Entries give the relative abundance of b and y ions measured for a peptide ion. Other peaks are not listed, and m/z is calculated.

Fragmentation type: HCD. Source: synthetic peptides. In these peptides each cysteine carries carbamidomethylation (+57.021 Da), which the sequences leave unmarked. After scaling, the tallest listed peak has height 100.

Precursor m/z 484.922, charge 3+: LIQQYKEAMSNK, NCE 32
147.113 (int. 68) "y1"
227.175 (int. 56) "b2"
261.156 (int. 52) "y2"
348.188 (int. 76) "y3"
355.234 (int. 8) "b3"
404.205 (int. 16) "y7++"
479.228 (int. 48) "y4"
483.293 (int. 4) "b4"
485.737 (int. 20) "y8++"
549.766 (int. 20) "y9++"
550.265 (int. 76) "y5"
613.795 (int. 80) "y10++"
653.827 (int. 4) "b11++"
670.337 (int. 100) "y11++"
679.308 (int. 80) "y6"
807.403 (int. 52) "y7"
970.466 (int. 64) "y8"
1098.525 (int. 24) "y9"

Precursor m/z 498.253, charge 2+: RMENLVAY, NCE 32
182.081 (int. 86) "y1"
253.118 (int. 35) "y2"
266.121 (int. 1) "b4++"
288.149 (int. 1) "b2"
322.663 (int. 2) "b5++"
417.191 (int. 5) "b3"
531.234 (int. 48) "b4"
644.318 (int. 100) "b5"
743.387 (int. 57) "b6"
814.424 (int. 29) "b7"

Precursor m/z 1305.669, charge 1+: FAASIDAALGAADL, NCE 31
219.113 (int. 69) "b2"
247.129 (int. 20) "y2"
290.150 (int. 100) "b3"
318.166 (int. 11) "y3"
377.182 (int. 44) "b4"
446.225 (int. 20) "y5"
490.266 (int. 26) "b5"
559.309 (int. 43) "y6"
605.293 (int. 61) "b6"
630.346 (int. 30) "y7"
676.330 (int. 87) "b7"
747.367 (int. 65) "b8"
860.451 (int. 22) "b9"
917.473 (int. 35) "b10"
988.510 (int. 13) "b11"

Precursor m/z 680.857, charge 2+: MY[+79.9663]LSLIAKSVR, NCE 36
175.119 (int. 64) "y1"
361.219 (int. 10) "y3"
375.077 (int. 100) "b2"
488.161 (int. 27) "b3"
489.314 (int. 10) "y4"
560.352 (int. 72) "y5"
575.194 (int. 22) "b4"
673.436 (int. 71) "y6"
786.520 (int. 33) "y7"
873.552 (int. 93) "y8"
986.636 (int. 55) "y9"

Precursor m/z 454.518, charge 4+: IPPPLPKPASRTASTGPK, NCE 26
211.144 (int. 6) "b2"
358.196 (int. 4) "y11+++"
402.235 (int. 2) "y4"
405.250 (int. 3) "b4"
503.291 (int. 9) "y15+++"
535.642 (int. 100) "y16+++"
536.791 (int. 14) "y11++"
567.993 (int. 56) "y17+++"
649.365 (int. 7) "y13++"
705.907 (int. 2) "y14++"
754.433 (int. 10) "y15++"
802.960 (int. 2) "y16++"

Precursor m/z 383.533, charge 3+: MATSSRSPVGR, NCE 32
175.119 (int. 11) "y1"
203.085 (int. 7) "b2"
232.140 (int. 3) "y2"
331.209 (int. 1) "y3"
336.201 (int. 1) "y6++"
379.717 (int. 5) "y7++"
423.233 (int. 17) "y8++"
428.262 (int. 12) "y4"
473.757 (int. 73) "y9++"
509.275 (int. 100) "y10++"
515.294 (int. 15) "y5"
758.427 (int. 1) "y7"